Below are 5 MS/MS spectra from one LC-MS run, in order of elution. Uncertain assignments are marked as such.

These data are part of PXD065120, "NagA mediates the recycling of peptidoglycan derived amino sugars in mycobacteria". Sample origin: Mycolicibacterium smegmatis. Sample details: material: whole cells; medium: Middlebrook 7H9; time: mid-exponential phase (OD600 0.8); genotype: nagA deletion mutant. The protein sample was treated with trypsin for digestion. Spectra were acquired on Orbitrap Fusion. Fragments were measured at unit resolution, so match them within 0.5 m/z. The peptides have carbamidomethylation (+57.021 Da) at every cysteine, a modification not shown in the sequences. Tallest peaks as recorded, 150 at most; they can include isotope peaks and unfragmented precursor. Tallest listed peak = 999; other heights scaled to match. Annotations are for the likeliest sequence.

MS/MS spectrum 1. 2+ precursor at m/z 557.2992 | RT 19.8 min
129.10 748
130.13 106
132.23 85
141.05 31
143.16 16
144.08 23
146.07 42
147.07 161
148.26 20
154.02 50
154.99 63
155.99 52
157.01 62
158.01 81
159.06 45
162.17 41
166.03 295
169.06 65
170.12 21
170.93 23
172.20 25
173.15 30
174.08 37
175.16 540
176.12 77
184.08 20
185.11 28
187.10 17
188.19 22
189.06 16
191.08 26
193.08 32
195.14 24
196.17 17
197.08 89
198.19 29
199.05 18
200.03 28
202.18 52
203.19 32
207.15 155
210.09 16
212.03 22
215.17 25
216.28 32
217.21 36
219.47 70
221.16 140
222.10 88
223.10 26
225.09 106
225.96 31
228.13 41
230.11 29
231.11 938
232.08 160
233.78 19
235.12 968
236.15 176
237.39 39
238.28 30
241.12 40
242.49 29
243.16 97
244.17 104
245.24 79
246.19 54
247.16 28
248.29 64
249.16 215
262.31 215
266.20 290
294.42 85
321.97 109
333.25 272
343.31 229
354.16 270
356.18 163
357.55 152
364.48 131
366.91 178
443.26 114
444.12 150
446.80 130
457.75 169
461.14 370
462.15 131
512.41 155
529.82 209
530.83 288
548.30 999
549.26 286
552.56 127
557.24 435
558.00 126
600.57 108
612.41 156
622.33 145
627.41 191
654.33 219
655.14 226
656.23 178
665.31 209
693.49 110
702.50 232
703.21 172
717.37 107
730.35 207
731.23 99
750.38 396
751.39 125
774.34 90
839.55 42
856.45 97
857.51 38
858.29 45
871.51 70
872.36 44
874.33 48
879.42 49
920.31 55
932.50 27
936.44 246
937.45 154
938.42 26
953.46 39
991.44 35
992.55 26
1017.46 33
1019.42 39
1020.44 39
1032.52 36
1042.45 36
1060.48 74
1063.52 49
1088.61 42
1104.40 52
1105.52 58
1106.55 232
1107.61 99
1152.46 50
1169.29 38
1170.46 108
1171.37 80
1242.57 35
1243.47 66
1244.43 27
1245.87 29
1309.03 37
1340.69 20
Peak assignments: no assignments
Sequences that fit: unidentified
Measured neutral mass: 1112.584 Da

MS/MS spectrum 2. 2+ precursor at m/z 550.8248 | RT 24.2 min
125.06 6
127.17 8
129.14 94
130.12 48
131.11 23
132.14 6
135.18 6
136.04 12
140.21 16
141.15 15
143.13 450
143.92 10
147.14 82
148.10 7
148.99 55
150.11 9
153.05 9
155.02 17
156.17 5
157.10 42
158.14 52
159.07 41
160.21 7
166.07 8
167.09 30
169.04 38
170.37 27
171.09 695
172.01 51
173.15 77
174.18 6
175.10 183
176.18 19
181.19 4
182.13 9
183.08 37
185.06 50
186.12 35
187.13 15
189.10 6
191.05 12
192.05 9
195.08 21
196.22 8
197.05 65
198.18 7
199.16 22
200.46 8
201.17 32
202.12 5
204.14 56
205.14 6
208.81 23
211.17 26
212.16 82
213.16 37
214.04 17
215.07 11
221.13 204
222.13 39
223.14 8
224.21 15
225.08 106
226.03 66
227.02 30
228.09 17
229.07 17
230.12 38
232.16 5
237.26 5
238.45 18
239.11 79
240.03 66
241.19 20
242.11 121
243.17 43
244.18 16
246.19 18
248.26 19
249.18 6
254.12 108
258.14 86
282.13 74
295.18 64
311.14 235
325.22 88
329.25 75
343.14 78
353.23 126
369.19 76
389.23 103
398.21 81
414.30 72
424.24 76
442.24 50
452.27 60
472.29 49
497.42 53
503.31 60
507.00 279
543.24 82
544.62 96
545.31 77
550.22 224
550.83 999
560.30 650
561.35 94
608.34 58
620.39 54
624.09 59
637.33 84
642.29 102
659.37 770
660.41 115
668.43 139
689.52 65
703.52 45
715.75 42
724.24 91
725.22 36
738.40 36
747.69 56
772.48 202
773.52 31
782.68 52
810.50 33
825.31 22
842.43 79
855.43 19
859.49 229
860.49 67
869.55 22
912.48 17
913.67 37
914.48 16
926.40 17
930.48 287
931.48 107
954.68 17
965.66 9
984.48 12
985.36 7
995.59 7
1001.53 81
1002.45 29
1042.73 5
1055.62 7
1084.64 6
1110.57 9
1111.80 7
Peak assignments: 175.10 (y1) | 246.19 (y2) | 859.49 (y9) | 242.11 (b2) | 343.14 (b3) | 414.30 (b4) | 855.43 (b9) | 926.40 (b10) | 157.10 (y1-H2O) | 158.14 (y1-NH3) | 329.25 (y3-H2O) | 442.24 (y4-H2O) | 842.43 (y9-NH3) | 224.21 (b2-H2O) | 225.08 (b2-NH3) | 325.22 (b3-H2O) | 860.49 (y9 isotope)
Sequences that fit:
1) LQTAVAGITAR: 0.20
2) LQTVAAGITAR: 0.15
3) something else: 0.65
Measured neutral mass: 1099.635 Da

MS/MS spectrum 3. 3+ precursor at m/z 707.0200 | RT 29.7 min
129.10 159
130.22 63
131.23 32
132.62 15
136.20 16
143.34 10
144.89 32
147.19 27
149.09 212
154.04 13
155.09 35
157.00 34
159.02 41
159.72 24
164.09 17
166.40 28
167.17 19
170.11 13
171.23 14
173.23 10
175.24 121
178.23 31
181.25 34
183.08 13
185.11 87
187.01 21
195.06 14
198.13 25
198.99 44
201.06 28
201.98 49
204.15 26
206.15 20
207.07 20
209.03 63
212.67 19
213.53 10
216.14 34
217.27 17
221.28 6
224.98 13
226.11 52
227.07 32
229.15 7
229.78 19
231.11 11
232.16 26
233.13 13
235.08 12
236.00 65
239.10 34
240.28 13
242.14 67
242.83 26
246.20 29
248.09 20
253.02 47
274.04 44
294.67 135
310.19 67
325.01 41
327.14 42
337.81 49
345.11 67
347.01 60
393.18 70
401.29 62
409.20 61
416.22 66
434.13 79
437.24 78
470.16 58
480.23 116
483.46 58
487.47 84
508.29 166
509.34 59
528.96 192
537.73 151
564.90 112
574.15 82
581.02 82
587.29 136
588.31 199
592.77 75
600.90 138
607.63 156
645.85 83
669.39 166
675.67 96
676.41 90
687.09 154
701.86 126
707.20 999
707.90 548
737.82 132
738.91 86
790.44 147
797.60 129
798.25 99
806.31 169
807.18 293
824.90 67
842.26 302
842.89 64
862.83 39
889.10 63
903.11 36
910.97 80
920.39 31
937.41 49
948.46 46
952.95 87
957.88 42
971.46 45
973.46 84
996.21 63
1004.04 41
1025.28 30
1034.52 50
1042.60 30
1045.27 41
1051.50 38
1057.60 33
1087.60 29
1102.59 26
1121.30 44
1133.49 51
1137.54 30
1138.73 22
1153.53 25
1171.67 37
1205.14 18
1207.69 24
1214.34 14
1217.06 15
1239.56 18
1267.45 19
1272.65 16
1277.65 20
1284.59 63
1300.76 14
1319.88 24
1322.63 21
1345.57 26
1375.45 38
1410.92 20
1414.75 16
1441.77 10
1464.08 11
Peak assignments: no assignments
Sequences that fit: not identified
Measured neutral mass: 2118.038 Da

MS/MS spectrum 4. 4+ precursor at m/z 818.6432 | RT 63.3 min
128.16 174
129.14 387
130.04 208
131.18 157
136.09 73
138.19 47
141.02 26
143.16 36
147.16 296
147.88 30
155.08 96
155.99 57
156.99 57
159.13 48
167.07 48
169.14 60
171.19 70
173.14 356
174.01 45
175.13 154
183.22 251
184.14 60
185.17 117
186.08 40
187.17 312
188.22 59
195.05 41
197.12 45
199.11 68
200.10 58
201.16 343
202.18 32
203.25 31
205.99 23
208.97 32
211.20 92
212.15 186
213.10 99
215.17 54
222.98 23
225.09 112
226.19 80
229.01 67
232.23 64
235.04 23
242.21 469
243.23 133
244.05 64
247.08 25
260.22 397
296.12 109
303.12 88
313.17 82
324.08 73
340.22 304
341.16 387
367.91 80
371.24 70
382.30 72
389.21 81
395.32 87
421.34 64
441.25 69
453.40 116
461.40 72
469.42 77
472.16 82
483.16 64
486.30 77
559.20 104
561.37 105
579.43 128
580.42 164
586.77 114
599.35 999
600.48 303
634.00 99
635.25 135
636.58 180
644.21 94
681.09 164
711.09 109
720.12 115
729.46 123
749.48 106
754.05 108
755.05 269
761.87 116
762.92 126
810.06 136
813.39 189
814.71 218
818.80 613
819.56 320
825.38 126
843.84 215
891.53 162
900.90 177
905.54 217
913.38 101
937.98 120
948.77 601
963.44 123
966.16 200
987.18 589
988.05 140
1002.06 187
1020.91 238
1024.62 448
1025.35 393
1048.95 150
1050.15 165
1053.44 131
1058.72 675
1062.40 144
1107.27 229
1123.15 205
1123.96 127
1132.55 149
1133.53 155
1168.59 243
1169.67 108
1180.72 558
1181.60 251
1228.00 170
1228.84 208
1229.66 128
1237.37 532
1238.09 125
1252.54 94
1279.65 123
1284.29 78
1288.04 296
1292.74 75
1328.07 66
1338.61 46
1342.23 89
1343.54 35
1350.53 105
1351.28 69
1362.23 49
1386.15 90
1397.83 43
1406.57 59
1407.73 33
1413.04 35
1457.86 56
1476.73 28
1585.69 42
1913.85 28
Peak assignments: 175.13 (y1) | 813.39 (y7) | 1133.53 (y19++) | 1288.04 (y22++) | 143.16 (b2++) | 891.53 (b10) | 711.09 (b14++) | 825.38 (b16++) | 324.08 (b3-H2O) | 1107.27 (b21-H2O++)
Sequences that fit:
1) QRGAGLGGGHDEREQTLNQLLVEM[+15.9949]DGFGDR: 0.50
2) something else: 0.50
Measured neutral mass: 3270.544 Da

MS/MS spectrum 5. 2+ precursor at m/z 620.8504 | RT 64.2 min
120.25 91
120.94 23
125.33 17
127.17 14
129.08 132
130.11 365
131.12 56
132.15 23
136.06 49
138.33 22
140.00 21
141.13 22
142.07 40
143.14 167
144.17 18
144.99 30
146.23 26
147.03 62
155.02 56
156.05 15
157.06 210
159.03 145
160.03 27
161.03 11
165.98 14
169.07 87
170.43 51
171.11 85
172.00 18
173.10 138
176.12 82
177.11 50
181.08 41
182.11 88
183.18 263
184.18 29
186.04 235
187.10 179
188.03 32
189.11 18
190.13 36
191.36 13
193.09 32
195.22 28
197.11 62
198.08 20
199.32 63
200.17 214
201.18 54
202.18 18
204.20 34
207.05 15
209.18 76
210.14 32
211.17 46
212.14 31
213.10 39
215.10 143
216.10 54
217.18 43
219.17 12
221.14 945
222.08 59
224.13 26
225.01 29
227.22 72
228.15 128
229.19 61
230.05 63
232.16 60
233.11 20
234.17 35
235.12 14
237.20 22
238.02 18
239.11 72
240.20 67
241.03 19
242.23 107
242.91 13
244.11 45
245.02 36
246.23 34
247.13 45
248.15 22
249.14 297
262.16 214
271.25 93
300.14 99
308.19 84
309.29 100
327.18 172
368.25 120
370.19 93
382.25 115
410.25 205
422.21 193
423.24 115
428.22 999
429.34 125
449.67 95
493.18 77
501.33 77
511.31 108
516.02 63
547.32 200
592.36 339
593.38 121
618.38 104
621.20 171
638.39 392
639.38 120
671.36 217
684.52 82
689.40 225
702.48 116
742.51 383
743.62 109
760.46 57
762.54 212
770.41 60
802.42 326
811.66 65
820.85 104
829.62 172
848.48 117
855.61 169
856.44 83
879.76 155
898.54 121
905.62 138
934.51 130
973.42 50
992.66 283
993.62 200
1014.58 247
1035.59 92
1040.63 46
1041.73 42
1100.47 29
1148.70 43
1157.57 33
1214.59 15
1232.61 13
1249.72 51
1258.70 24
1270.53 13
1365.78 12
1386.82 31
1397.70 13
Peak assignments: 147.03 (y1) | 234.17 (y2) | 428.22 (y4) | 638.39 (y6) | 848.48 (y8) | 905.62 (y9) | 992.66 (y10) | 249.14 (b2) | 129.08 (y1-H2O) | 130.11 (y1-NH3) | 410.25 (y4-H2O) | 221.14 (a2) | 308.19 (a3) | 120.25 (Imm-F) | 429.34 (y4 isotope) | 639.38 (y6 isotope) | 993.62 (y10 isotope)
Sequences that fit:
1) TFSGPLPLPPSK: 0.95
Molecular formula: C59H93N13O16
Matched intensity: 30%
Source protein: Beta-carbonic anhydrase 1 (MSMEI_4858, I7G6I0)
Measured neutral mass: 1239.686 Da